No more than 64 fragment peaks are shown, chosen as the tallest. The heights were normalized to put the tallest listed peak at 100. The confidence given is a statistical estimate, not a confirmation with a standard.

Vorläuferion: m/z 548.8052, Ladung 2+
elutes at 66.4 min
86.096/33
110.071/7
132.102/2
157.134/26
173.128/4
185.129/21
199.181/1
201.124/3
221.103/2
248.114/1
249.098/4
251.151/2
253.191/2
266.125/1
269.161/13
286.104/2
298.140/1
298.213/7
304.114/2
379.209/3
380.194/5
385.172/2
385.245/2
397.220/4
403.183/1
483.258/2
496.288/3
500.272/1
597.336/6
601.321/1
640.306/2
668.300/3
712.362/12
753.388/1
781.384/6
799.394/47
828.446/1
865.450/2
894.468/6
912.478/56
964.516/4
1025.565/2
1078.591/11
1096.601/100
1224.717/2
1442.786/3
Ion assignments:
mz,ion
132.102,y1 +L
269.161,y2 +H
397.220,y3 +Q
496.288,y4 +V
597.336,y5 +T
712.362,y6 +D
799.394,y7 +S
912.478,y8 +L
1025.565,y9 +L
185.129,b2 +AL
298.213,b3 +L
385.245,b4 +S
500.272,b5 +D
601.321,b6 +T
828.446,b8 +VQ
483.258,b9++ +H
251.151,y2-H2O
379.209,y3-H2O
380.194,y3-NH3
781.384,y7-H2O
894.468,y8-H2O
157.134,a2
1096.601,parent
173.128,int LS-CO
201.124,int LS
266.125,int QH
286.104,int SDT-H2O
304.114,int SDT
403.183,int SDTV
86.096,immonium L/I
110.071,immonium H
Sequence: ALLSDTVQHL - 99%
Formula: C48H81N13O16
Precursor error: +3.1 ppm
Protein: Signal transducer and activator of transcription 6 (STAT6, P42226)
Order taken from the database: none

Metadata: Derived from Homo sapiens. Take into account that no protease digestion was applied to these peptides. Measurements were performed with Orbitrap Fusion as the instrument.